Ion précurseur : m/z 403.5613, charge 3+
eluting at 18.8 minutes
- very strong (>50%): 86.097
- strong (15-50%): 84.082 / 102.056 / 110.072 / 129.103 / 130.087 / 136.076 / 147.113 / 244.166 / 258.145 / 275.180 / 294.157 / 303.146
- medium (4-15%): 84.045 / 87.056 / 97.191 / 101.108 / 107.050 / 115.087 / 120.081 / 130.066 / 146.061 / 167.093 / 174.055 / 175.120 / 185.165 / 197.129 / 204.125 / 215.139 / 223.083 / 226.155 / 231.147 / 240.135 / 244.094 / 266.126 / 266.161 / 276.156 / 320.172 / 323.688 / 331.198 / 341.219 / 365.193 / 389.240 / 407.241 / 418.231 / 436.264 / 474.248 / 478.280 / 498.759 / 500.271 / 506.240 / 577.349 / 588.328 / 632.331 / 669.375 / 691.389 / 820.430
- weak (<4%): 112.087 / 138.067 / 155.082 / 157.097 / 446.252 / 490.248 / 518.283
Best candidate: LVH[Carbamidomethyl]AVNEIEK, moderate; else [Carbamidomethyl]-LVHAVNEIEK, very low
The peaks do not settle the modification site.
Neutral mass: 1207.662 Da
Identified fragments (top candidate): E-H2O immonium at 84.045, K-NH3 immonium at 84.082, L/I immonium at 86.097, N immonium at 87.056, K immonium at 101.108, E immonium at 102.056, H immonium at 110.072, y1-H2O at 129.103, y1-NH3 at 130.087, y1 at 147.113, a2 at 185.165, b3++ at 204.125, y2-H2O at 258.145, y2 at 276.156, int. VH[Carbamidomethyl]A at 365.193, y3 at 389.240, b3 at 407.241, b4 at 478.280, y8-NH3++ at 490.248, y8++ at 498.759, y4-H2O at 500.271, y4 at 518.283, b5 at 577.349, y5 at 632.331, b6 at 691.389, b7 at 820.430

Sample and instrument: Peptides were generated by digestion with trypsin. Instrument of acquisition: Q Exactive HF.